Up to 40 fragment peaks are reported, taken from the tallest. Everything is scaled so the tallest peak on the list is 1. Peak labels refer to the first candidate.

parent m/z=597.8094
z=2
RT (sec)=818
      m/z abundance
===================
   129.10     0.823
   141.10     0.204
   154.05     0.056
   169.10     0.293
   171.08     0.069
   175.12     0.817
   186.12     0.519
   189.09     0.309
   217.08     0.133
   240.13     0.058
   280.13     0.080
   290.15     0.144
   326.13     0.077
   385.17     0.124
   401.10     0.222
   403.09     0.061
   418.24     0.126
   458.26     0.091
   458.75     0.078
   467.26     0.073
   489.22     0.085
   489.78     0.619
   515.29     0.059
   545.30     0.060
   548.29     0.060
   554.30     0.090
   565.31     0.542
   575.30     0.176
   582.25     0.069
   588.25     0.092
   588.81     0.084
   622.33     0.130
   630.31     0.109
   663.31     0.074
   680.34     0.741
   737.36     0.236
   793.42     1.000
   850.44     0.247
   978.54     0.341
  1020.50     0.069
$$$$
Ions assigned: 175.12 is y1+ +R, 290.15 is y2+ +D, 418.24 is y3+ +K, 565.31 is y4+ +F, 680.34 is y5+ +D, 793.42 is y6+ +L, 978.54 is y7+ +K[+57.0215], 489.78 is y7++, 217.08 is b2+ +SE, 515.29 is b4+ +K[+57.0215]L, 630.31 is b5+ +D, 1020.50 is b8+ +FKD, 548.29 is y4-NH3+, 663.31 is y5-NH3+, 385.17 is b3-NH3+, 189.09 is a2+
What it could be:
#1 SEK[+57.0215]LDFKDR (prob. 75%)

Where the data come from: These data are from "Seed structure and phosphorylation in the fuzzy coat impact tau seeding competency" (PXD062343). organism=Homo sapiens. The study asks how tau filament core structure and phosphorylation of the disordered fuzzy coat affect tau seeding in primary neurons and mice. For the proteomics part, tau was phosphorylated in vitro with single kinases (CK1 delta, GSK3 beta, SAPK4) or a combination of all three. Excised gel bands were analysed by LC-MS/MS to map phosphorylation sites against untreated tau, with one run per treatment. Conditions of this sample: treatment: GSK3 beta + SAPK4 (MAPK13) + CK1 delta kinases. Digestion protease: trypsin. Mass spectrometer Orbitrap Exploris 480, fragmentation HCD.